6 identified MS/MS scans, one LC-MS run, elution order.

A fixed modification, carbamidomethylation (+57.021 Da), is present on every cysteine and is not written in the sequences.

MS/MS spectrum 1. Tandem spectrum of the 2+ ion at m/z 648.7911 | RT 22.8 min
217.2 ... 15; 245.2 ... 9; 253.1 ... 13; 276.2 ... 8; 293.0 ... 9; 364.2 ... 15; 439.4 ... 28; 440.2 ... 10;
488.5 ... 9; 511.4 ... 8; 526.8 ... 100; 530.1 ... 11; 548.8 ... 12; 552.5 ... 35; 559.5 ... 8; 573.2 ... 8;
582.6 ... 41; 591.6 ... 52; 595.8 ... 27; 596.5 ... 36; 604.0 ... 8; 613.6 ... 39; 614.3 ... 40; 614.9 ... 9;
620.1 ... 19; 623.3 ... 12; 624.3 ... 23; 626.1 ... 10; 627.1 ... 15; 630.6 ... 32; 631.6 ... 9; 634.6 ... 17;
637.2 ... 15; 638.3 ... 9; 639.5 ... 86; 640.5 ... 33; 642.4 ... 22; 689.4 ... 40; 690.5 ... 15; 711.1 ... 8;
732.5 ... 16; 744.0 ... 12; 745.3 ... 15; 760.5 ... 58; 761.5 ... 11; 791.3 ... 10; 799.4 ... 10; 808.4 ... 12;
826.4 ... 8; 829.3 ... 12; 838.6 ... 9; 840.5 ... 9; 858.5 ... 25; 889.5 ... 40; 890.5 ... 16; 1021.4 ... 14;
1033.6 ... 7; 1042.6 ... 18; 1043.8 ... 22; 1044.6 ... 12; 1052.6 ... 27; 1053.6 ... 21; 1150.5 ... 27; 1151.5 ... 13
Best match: DEYEAHIYEK [very strong, 99%]
Monoisotopic mass: 1295.5670 Da | Order not shown by the fragments: none
Explained peaks:
217.2 ... 15 (a2); 245.2 ... 9 (b2); 253.1 ... 13 (?); 276.2 ... 8 (y2); 293.0 ... 9 (?); 364.2 ... 15 (?); 439.4 ... 28 (y3); 440.2 ... 10 (?);
488.5 ... 9 (?); 511.4 ... 8 (?); 526.8 ... 100 (y8^2+); 530.1 ... 11 (?); 548.8 ... 12 (?); 552.5 ... 35 (y4); 559.5 ... 8 (?); 573.2 ... 8 (?);
582.6 ... 41 (?); 591.6 ... 52 (y9^2+); 595.8 ... 27 (?); 596.5 ... 36 (?); 604.0 ... 8 (?); 613.6 ... 39 (?); 614.3 ... 40 (?); 614.9 ... 9 (?);
620.1 ... 19 (?); 623.3 ... 12 (?); 624.3 ... 23 (?); 626.1 ... 10 (?); 627.1 ... 15 (?); 630.6 ... 32 (?); 631.6 ... 9 (?); 634.6 ... 17 (?);
637.2 ... 15 (?); 638.3 ... 9 (?); 639.5 ... 86 (parent-18^2+); 640.5 ... 33 (?); 642.4 ... 22 (?); 689.4 ... 40 (y5); 690.5 ... 15 (y5 isotope); 711.1 ... 8 (?);
732.5 ... 16 (?); 744.0 ... 12 (?); 745.3 ... 15 (b6); 760.5 ... 58 (y6); 761.5 ... 11 (y6 isotope); 791.3 ... 10 (?); 799.4 ... 10 (?); 808.4 ... 12 (?);
826.4 ... 8 (?); 829.3 ... 12 (?); 838.6 ... 9 (?); 840.5 ... 9 (b7-18); 858.5 ... 25 (b7); 889.5 ... 40 (y7); 890.5 ... 16 (y7 isotope); 1021.4 ... 14 (b8);
1033.6 ... 7 (?); 1042.6 ... 18 (?); 1043.8 ... 22 (?); 1044.6 ... 12 (?); 1052.6 ... 27 (y8); 1053.6 ... 21 (y8 isotope); 1150.5 ... 27 (b9); 1151.5 ... 13 (b9 isotope)

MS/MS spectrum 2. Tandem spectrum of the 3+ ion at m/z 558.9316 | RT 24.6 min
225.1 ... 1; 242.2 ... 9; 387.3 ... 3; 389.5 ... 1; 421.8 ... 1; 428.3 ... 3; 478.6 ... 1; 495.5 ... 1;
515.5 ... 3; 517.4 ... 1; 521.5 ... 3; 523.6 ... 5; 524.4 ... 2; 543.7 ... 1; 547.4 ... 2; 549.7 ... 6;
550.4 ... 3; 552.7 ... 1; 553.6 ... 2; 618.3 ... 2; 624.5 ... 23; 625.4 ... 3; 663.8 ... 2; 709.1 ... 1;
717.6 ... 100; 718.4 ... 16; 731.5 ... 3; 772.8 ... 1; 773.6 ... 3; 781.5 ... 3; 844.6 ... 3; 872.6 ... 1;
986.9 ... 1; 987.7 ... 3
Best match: IQWPCPDKESEGTK [strong, 90%]
Monoisotopic mass: 1673.7719 Da | Order not shown by the fragments: P4-K14
Explained peaks:
225.1 ... 1 (?); 242.2 ... 9 (b2); 387.3 ... 3 (?); 389.5 ... 1 (?); 421.8 ... 1 (?); 428.3 ... 3 (b3); 478.6 ... 1 (?); 495.5 ... 1 (?);
515.5 ... 3 (?); 517.4 ... 1 (?); 521.5 ... 3 (?); 523.6 ... 5 (?); 524.4 ... 2 (?); 543.7 ... 1 (?); 547.4 ... 2 (?); 549.7 ... 6 (?);
550.4 ... 3 (?); 552.7 ... 1 (?); 553.6 ... 2 (?); 618.3 ... 2 (?); 624.5 ... 23 (y11^2+); 625.4 ... 3 (?); 663.8 ... 2 (?); 709.1 ... 1 (?);
717.6 ... 100 (y12^2+); 718.4 ... 16 (?); 731.5 ... 3 (?); 772.8 ... 1 (?); 773.6 ... 3 (?); 781.5 ... 3 (y13^2+); 844.6 ... 3 (?); 872.6 ... 1 (?);
986.9 ... 1 (?); 987.7 ... 3 (?)

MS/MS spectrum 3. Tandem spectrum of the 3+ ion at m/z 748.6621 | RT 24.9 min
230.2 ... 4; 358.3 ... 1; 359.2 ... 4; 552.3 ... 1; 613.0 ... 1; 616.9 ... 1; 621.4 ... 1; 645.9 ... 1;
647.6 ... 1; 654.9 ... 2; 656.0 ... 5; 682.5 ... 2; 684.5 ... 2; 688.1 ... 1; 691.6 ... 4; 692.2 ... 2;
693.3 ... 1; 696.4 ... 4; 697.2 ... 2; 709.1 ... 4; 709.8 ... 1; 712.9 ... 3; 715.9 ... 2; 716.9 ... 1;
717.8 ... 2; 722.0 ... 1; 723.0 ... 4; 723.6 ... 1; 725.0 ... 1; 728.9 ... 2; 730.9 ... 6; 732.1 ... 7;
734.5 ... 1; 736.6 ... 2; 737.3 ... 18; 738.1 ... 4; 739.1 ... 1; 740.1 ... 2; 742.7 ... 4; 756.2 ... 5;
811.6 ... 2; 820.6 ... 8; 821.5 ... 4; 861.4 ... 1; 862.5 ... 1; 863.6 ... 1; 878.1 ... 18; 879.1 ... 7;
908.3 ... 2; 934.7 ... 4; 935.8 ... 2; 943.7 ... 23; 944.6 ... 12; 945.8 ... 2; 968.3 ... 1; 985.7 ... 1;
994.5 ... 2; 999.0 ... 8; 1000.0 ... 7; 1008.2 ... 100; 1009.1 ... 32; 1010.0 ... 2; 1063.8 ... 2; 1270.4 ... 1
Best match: TQEMDEEASNDSTINEFKR [very strong, 99%]
Monoisotopic mass: 2242.9648 Da | Order not shown by the fragments: T1-Q2, S9-R19
Explained peaks:
230.2 ... 4 (b2); 358.3 ... 1 (?); 359.2 ... 4 (b3); 552.3 ... 1 (?); 613.0 ... 1 (?); 616.9 ... 1 (?); 621.4 ... 1 (?); 645.9 ... 1 (?);
647.6 ... 1 (?); 654.9 ... 2 (?); 656.0 ... 5 (y11^2+); 682.5 ... 2 (?); 684.5 ... 2 (?); 688.1 ... 1 (?); 691.6 ... 4 (y12^2+); 692.2 ... 2 (?);
693.3 ... 1 (?); 696.4 ... 4 (?); 697.2 ... 2 (?); 709.1 ... 4 (?); 709.8 ... 1 (?); 712.9 ... 3 (?); 715.9 ... 2 (?); 716.9 ... 1 (?);
717.8 ... 2 (?); 722.0 ... 1 (?); 723.0 ... 4 (?); 723.6 ... 1 (?); 725.0 ... 1 (?); 728.9 ... 2 (?); 730.9 ... 6 (?); 732.1 ... 7 (?);
734.5 ... 1 (?); 736.6 ... 2 (?); 737.3 ... 18 (?); 738.1 ... 4 (?); 739.1 ... 1 (?); 740.1 ... 2 (?); 742.7 ... 4 (parent-18^3+); 756.2 ... 5 (y13^2+);
811.6 ... 2 (?); 820.6 ... 8 (y14^2+); 821.5 ... 4 (?); 861.4 ... 1 (?); 862.5 ... 1 (?); 863.6 ... 1 (?); 878.1 ... 18 (y15^2+); 879.1 ... 7 (?);
908.3 ... 2 (?); 934.7 ... 4 (?); 935.8 ... 2 (?); 943.7 ... 23 (y16^2+); 944.6 ... 12 (?); 945.8 ... 2 (?); 968.3 ... 1 (?); 985.7 ... 1 (?);
994.5 ... 2 (?); 999.0 ... 8 (y17-18^2+); 1000.0 ... 7 (?); 1008.2 ... 100 (y17^2+); 1009.1 ... 32 (?); 1010.0 ... 2 (?); 1063.8 ... 2 (?); 1270.4 ... 1 (?)

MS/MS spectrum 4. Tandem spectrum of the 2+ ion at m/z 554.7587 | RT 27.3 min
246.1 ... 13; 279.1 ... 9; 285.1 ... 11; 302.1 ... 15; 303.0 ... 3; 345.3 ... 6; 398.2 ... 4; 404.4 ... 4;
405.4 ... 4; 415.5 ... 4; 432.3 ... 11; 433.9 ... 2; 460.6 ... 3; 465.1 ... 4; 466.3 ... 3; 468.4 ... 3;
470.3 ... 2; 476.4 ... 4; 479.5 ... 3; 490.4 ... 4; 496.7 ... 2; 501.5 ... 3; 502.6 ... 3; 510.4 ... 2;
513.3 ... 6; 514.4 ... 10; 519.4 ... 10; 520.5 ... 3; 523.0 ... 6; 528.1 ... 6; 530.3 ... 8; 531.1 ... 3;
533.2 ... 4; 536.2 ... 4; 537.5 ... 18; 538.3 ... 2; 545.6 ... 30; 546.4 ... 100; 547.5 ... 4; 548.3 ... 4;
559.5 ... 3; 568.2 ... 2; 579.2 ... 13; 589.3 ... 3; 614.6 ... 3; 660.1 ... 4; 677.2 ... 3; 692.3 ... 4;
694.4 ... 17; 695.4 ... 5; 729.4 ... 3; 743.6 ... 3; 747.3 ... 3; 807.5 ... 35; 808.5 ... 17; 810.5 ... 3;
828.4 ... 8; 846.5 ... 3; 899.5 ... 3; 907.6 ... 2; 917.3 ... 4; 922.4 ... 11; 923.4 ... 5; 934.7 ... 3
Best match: WDLDM[+15.9949]SVAR [very strong, 99%]
Monoisotopic mass: 1107.5019 Da | Order not shown by the fragments: A8-R9
Explained peaks:
246.1 ... 13 (y2); 279.1 ... 9 (?); 285.1 ... 11 (b2-17); 302.1 ... 15 (b2); 303.0 ... 3 (?); 345.3 ... 6 (y3); 398.2 ... 4 (?); 404.4 ... 4 (?);
405.4 ... 4 (?); 415.5 ... 4 (?); 432.3 ... 11 (y4); 433.9 ... 2 (?); 460.6 ... 3 (?); 465.1 ... 4 (?); 466.3 ... 3 (?); 468.4 ... 3 (?);
470.3 ... 2 (?); 476.4 ... 4 (?); 479.5 ... 3 (?); 490.4 ... 4 (?); 496.7 ... 2 (?); 501.5 ... 3 (?); 502.6 ... 3 (?); 510.4 ... 2 (?);
513.3 ... 6 (?); 514.4 ... 10 (?); 519.4 ... 10 (?); 520.5 ... 3 (?); 523.0 ... 6 (?); 528.1 ... 6 (?); 530.3 ... 8 (b4); 531.1 ... 3 (b4 isotope);
533.2 ... 4 (?); 536.2 ... 4 (?); 537.5 ... 18 (?); 538.3 ... 2 (?); 545.6 ... 30 (parent-18^2+); 546.4 ... 100 (?); 547.5 ... 4 (?); 548.3 ... 4 (?);
559.5 ... 3 (?); 568.2 ... 2 (?); 579.2 ... 13 (y5); 589.3 ... 3 (?); 614.6 ... 3 (?); 660.1 ... 4 (?); 677.2 ... 3 (b5); 692.3 ... 4 (?);
694.4 ... 17 (y6); 695.4 ... 5 (y6 isotope); 729.4 ... 3 (?); 743.6 ... 3 (?); 747.3 ... 3 (?); 807.5 ... 35 (y7); 808.5 ... 17 (y7 isotope); 810.5 ... 3 (?);
828.4 ... 8 (?); 846.5 ... 3 (?); 899.5 ... 3 (?); 907.6 ... 2 (?); 917.3 ... 4 (?); 922.4 ... 11 (y8); 923.4 ... 5 (y8 isotope); 934.7 ... 3 (?)

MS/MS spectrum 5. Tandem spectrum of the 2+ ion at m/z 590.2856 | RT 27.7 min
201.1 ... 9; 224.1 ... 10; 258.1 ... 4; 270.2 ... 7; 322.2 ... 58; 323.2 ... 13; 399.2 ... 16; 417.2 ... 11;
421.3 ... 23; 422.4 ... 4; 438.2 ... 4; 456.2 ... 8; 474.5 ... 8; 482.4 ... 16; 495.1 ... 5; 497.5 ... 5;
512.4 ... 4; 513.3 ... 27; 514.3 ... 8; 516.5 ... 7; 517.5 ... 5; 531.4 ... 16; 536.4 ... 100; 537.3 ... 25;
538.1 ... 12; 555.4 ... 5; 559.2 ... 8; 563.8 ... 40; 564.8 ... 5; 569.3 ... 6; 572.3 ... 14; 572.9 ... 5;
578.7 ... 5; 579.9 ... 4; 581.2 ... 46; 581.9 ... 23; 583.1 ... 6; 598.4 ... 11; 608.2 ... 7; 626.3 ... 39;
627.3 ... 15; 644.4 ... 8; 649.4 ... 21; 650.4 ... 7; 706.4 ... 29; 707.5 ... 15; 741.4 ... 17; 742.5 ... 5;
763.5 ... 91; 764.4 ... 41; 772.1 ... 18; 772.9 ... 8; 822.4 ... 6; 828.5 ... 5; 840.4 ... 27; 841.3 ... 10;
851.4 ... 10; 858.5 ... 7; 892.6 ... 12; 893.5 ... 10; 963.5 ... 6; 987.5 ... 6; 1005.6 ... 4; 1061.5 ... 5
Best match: ESAEGGIDVFR [very strong, 99%]
Monoisotopic mass: 1178.5568 Da | Order not shown by the fragments: E1-S2
Explained peaks:
201.1 ... 9 (?); 224.1 ... 10 (?); 258.1 ... 4 (?); 270.2 ... 7 (b3-18); 322.2 ... 58 (y2); 323.2 ... 13 (?); 399.2 ... 16 (b4-18); 417.2 ... 11 (b4);
421.3 ... 23 (y3); 422.4 ... 4 (y3 isotope); 438.2 ... 4 (?); 456.2 ... 8 (b5-18); 474.5 ... 8 (?); 482.4 ... 16 (y9^2+); 495.1 ... 5 (?); 497.5 ... 5 (?);
512.4 ... 4 (?); 513.3 ... 27 (b6-18); 514.3 ... 8 (b6-18 isotope); 516.5 ... 7 (?); 517.5 ... 5 (?); 531.4 ... 16 (b6); 536.4 ... 100 (y4); 537.3 ... 25 (y4 isotope);
538.1 ... 12 (?); 555.4 ... 5 (?); 559.2 ... 8 (?); 563.8 ... 40 (?); 564.8 ... 5 (?); 569.3 ... 6 (?); 572.3 ... 14 (?); 572.9 ... 5 (?);
578.7 ... 5 (?); 579.9 ... 4 (?); 581.2 ... 46 (parent-18^2+); 581.9 ... 23 (?); 583.1 ... 6 (?); 598.4 ... 11 (?); 608.2 ... 7 (?); 626.3 ... 39 (b7-18);
627.3 ... 15 (b7-18 isotope); 644.4 ... 8 (b7); 649.4 ... 21 (y5); 650.4 ... 7 (y5 isotope); 706.4 ... 29 (y6); 707.5 ... 15 (y6 isotope); 741.4 ... 17 (b8-18); 742.5 ... 5 (b8-18 isotope);
763.5 ... 91 (y7); 764.4 ... 41 (y7 isotope); 772.1 ... 18 (?); 772.9 ... 8 (?); 822.4 ... 6 (?); 828.5 ... 5 (?); 840.4 ... 27 (b9-18); 841.3 ... 10 (b9-18 isotope);
851.4 ... 10 (?); 858.5 ... 7 (b9); 892.6 ... 12 (y8); 893.5 ... 10 (?); 963.5 ... 6 (y9); 987.5 ... 6 (b10-18); 1005.6 ... 4 (b10); 1061.5 ... 5 (?)

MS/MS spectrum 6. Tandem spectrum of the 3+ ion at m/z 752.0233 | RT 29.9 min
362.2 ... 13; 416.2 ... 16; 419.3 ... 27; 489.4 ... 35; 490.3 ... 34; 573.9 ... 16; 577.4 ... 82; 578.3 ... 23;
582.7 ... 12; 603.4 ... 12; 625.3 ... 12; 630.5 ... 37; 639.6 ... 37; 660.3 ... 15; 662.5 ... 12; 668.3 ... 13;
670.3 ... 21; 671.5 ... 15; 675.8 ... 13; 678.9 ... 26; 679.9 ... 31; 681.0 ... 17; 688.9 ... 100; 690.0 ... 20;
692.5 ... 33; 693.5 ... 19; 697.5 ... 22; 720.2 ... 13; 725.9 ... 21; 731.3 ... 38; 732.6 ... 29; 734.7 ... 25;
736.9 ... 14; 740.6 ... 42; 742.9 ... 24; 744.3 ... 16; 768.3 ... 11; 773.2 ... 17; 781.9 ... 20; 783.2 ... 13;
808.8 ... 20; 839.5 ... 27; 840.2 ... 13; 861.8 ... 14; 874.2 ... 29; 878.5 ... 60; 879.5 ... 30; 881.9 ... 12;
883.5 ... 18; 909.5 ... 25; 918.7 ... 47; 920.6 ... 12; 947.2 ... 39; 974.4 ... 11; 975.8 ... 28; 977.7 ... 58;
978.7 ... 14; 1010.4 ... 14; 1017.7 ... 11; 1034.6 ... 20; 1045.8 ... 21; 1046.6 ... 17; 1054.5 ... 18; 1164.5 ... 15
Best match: EKDPSMSEIFIVEGDSAGGSAK [very strong, 99%]
Monoisotopic mass: 2253.0471 Da | Order not shown by the fragments: E1-S7, E8-F10, E13-G14, S16-A17, S20-K22
Explained peaks:
362.2 ... 13 (y4); 416.2 ... 16 (?); 419.3 ... 27 (y5); 489.4 ... 35 (y11^2+); 490.3 ... 34 (?); 573.9 ... 16 (?); 577.4 ... 82 (y7); 578.3 ... 23 (y7 isotope);
582.7 ... 12 (?); 603.4 ... 12 (?); 625.3 ... 12 (?); 630.5 ... 37 (b11-18^2+); 639.6 ... 37 (b11^2+); 660.3 ... 15 (?); 662.5 ... 12 (?); 668.3 ... 13 (?);
670.3 ... 21 (?); 671.5 ... 15 (?); 675.8 ... 13 (?); 678.9 ... 26 (?); 679.9 ... 31 (?); 681.0 ... 17 (?); 688.9 ... 100 (b12^2+); 690.0 ... 20 (?);
692.5 ... 33 (y8); 693.5 ... 19 (y8 isotope); 697.5 ... 22 (?); 720.2 ... 13 (?); 725.9 ... 21 (?); 731.3 ... 38 (?); 732.6 ... 29 (?); 734.7 ... 25 (?);
736.9 ... 14 (?); 740.6 ... 42 (y15^2+); 742.9 ... 24 (?); 744.3 ... 16 (?); 768.3 ... 11 (?); 773.2 ... 17 (?); 781.9 ... 20 (b14^2+); 783.2 ... 13 (?);
808.8 ... 20 (?); 839.5 ... 27 (b15^2+); 840.2 ... 13 (?); 861.8 ... 14 (?); 874.2 ... 29 (b16-18^2+); 878.5 ... 60 (y10); 879.5 ... 30 (y10 isotope); 881.9 ... 12 (?);
883.5 ... 18 (?); 909.5 ... 25 (b17-18^2+); 918.7 ... 47 (b17^2+); 920.6 ... 12 (?); 947.2 ... 39 (b18^2+); 974.4 ... 11 (?); 975.8 ... 28 (b19^2+); 977.7 ... 58 (?);
978.7 ... 14 (?); 1010.4 ... 14 (?); 1017.7 ... 11 (?); 1034.6 ... 20 (?); 1045.8 ... 21 (?); 1046.6 ... 17 (?); 1054.5 ... 18 (?); 1164.5 ... 15 (b10)

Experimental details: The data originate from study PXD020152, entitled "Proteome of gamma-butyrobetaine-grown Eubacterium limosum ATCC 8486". Organism(s): Eubacterium limosum. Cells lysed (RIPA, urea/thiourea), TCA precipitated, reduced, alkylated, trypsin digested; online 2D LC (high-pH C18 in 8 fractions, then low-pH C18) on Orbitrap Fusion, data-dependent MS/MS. The sample: strain: ATCC 8486; genome: CP019962.1; material: cells; treatment: gamma-butyrobetaine as growth substrate; dose: 50 mM; medium: defined anaerobic low salt medium. Cleaved with trypsin. Instrument = Orbitrap Fusion. Fragment tolerance: 0.5 m/z.